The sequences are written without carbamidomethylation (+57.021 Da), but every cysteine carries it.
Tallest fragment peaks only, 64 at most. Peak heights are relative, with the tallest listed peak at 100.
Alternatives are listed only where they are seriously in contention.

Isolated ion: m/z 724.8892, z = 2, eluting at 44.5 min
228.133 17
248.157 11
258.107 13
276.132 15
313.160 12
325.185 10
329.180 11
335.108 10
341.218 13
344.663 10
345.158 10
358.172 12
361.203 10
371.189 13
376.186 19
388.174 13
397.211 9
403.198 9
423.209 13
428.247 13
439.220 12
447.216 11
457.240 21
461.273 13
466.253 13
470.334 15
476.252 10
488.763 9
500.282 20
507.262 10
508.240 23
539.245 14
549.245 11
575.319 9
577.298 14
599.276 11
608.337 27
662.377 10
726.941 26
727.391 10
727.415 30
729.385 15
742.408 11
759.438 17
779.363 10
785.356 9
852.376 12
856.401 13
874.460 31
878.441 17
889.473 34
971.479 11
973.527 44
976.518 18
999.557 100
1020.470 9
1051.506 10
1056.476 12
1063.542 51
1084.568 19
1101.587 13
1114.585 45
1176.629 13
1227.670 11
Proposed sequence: TVFQVDQGLGIGSK
P(correct): 0.90
Modified residues: none
Chemical formula: C64H105N17O21
Calculated monoisotopic mass: 1447.7671 Da
Precursor mass error: -2.2 ppm
Cleavages seen: 5 of 13
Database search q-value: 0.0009
Observed mass: 1447.764 Da
Annotated peaks: 461.27 (y5); 476.25 (b4); 575.32 (b5); 742.41 (y8-NH3); 759.44 (y8); 874.46 (y9); 971.48 (b9-NH3); 973.53 (y10); 1084.57 (y11-NH3); 1101.59 (y11)

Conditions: Sample organism: Arabidopsis thaliana. Sample conditions: extract: IgG bead affinity purification, in-gel tryptic digest. Proteolysis was carried out with trypsin. Measurements were performed with maXis as the instrument.